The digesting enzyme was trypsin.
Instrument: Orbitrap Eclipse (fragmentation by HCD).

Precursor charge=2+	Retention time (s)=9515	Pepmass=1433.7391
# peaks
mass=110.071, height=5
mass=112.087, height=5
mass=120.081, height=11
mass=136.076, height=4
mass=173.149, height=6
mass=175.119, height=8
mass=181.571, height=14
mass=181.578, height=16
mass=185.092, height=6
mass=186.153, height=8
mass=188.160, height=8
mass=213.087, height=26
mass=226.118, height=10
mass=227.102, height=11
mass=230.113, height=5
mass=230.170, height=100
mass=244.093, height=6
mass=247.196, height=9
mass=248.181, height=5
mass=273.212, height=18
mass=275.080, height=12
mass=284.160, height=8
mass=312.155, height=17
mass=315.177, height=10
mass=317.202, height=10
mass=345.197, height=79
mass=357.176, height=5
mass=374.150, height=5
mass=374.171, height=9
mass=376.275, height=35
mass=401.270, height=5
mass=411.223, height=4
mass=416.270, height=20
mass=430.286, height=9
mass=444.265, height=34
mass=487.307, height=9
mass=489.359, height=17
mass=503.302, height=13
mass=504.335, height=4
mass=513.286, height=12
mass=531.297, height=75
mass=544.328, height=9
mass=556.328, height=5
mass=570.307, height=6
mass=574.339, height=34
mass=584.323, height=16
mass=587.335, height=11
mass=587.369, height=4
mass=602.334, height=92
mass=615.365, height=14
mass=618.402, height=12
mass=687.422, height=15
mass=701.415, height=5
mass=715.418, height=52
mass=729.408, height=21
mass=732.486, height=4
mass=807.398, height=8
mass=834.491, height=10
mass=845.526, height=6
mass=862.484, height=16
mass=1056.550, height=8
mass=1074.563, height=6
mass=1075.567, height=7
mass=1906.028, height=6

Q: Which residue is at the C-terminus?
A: K (lysine).

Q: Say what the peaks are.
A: {"376.275": "y_1", "489.359": "y_2", "618.402": "y_3", "845.526": "y_5", "345.197": "b_1", "444.265": "b_2", "531.297": "b_3", "602.334": "b_4", "715.418": "b_5", "862.484": "b_6", "1074.563": "b_8", "513.286": "b_3-H2O", "584.323": "b_4-H2O", "1056.550": "b_8-H2O", "317.202": "a_1", "416.270": "a_2", "503.302": "a_3", "574.339": "a_4", "687.422": "a_5", "834.491": "a_6", "185.092": "int. PD-CO", "213.087": "int. PD", "230.113": "int. QT", "275.080": "int. NC[Carbamidomethyl]", "312.155": "int. PDV", "357.176": "int. NLE", "374.150": "int. VNC[Carbamidomethyl]", "411.223": "int. PDVV", "120.081": "Imm-F", "230.170": "intact tag"}

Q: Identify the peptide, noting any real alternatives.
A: [TMT6plex]-DVSALFPDVVNC[Carbamidomethyl]MQTDNLELK[TMT6plex] (very high)

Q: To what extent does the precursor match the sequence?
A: From the calculated m/z, 1433.7402, an error of -0.8 ppm follows.

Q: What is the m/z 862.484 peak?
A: m/z: 862.484 | Ion: b_6 | Description: the first 6 residues (DVSALF), charge 1+

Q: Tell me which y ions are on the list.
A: y1, y2, y3 and y5.